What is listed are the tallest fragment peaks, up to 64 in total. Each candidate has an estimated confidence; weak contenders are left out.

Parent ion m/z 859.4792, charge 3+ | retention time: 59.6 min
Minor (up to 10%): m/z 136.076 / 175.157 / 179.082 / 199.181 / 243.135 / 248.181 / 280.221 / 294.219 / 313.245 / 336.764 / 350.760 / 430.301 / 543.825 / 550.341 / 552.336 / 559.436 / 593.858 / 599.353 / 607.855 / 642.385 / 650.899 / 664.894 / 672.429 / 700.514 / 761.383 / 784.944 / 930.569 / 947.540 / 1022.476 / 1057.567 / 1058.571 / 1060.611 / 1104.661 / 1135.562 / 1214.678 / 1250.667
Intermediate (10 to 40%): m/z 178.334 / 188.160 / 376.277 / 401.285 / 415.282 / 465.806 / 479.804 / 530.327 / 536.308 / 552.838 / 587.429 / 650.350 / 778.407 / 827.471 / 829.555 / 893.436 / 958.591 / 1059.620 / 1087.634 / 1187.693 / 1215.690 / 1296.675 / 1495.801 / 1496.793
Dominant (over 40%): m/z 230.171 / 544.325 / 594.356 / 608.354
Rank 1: [TMT6plex]-K[TMT6plex]LEEEQIILEDQNC[Carbamidomethyl]K[TMT6plex] 0.99
Formula: C103[13C]12H193N24[15N]3O36S; Backbone bonds with an ion: 14 of 14; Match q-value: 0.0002; Measured neutral mass: 2575.416 Da
Interpreted peaks:
whole tag: 230.17
int(LE): 243.14
b1++: 294.22
b2++: 350.76
y1: 376.28
b3++: 415.28
b4++: 479.80
y2: 536.31
b5++: 544.33
a1: 559.44
b1: 587.43
b6-H2O++: 599.35
b6++: 608.35
y3: 650.35
b7++: 664.89
b2: 700.51
y4-NH3: 761.38
y4: 778.41
b3: 829.56
y5: 893.44
b4: 958.59
y6: 1022.48
b5: 1087.63
y7: 1135.56
b6: 1215.69

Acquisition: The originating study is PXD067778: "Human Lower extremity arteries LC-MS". Organism of origin: Homo sapiens. Recorded for this sample: material: lower extremity artery. The protein sample was treated with trypsin for digestion. The instrument was TripleTOF 5600, and the fragmentation method was HCD.